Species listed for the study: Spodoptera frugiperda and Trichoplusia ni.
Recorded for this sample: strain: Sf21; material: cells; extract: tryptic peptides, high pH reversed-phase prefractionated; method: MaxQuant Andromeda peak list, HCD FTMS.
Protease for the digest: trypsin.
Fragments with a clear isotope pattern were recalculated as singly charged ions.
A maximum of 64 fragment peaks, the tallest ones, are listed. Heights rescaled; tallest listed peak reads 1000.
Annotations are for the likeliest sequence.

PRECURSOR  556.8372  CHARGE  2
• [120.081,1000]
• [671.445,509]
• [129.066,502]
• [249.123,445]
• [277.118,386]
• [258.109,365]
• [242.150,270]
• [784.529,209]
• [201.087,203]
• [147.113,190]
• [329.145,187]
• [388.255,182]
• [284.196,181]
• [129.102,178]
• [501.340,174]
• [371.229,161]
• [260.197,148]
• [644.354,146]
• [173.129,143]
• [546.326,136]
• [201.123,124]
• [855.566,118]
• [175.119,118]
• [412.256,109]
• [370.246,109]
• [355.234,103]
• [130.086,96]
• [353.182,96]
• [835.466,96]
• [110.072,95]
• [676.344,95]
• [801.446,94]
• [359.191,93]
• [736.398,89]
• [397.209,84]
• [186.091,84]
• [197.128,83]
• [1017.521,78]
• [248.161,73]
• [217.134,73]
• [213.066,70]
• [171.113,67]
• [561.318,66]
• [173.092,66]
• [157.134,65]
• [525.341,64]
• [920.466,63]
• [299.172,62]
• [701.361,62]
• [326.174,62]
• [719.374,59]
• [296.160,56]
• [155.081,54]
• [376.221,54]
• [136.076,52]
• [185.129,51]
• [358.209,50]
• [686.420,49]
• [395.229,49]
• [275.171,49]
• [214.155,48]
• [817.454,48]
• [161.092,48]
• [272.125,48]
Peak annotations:
147.113 → y1
260.197 → y2
388.255 → y3
501.340 → y4
671.445 → y6
784.529 → y7
855.566 → y8
129.066 → b2
258.109 → b3
329.145 → b4
129.102 → y1-H2O
130.086 → y1-NH3
370.246 → y3-H2O
371.229 → y3-NH3
835.466 → b9-H2O
242.150 → internal ALG
272.125 → internal AEA
284.196 → internal LGL
355.234 → internal LIQ
412.256 → internal GLIQ
Best hit: GAEALGLIQLK (prob. 99%)
Monoisotopic mass: 1111.6601 Da
Protein match: phosphoserine transaminase (LOC118268504, A0A2H1V2G6)
Species: Spodoptera frugiperda
Measured neutral mass: 1111.660 Da